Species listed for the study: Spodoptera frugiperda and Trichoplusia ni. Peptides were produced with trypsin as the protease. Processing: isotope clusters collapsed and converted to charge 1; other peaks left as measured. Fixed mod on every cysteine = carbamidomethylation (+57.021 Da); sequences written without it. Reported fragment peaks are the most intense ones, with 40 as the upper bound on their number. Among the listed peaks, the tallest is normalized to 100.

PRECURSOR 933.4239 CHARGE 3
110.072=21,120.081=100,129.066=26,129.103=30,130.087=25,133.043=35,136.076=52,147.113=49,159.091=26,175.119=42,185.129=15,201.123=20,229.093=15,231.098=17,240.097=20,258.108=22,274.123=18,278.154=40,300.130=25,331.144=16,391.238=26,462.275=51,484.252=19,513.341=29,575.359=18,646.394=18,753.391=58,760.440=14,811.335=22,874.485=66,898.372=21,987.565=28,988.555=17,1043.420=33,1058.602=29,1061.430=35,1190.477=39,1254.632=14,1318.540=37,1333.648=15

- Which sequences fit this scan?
  GAEWTHESYEQFDCAINNALALMK - 99%

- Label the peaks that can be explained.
  - 147.11: y1+ +K
- 278.15: y2+ +M
- 391.24: y3+ +L
- 462.28: y4+ +A
- 575.36: y5+ +L
- 646.39: y6+ +A
- 760.44: y7+ +N
- 874.49: y8+ +N
- 987.57: y9+ +I
- 1058.60: y10+ +A
- 129.07: b2+ +GA
- 258.11: b3+ +E
- 811.34: b7+
- 898.37: b8+ +S
- 1061.43: b9+ +Y
- 1190.48: b10+ +E
- 1318.54: b11+ +Q
- 129.10: y1-H2O+
- 130.09: y1-NH3+
- 240.10: b3-H2O+
- 1043.42: b9-H2O+
- 185.13: internal AI
- 229.09: internal NN
- 300.13: internal NNA
- 110.07: imm H
- 120.08: imm F
- 133.04: imm C(cam)
- 136.08: imm Y
- 159.09: imm W

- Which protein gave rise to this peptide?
  SFRICE_005946 (SFRICE_005946, A0A2H1VB58, Spodoptera frugiperda), residues 570 to 593 (shared; other genes: 1).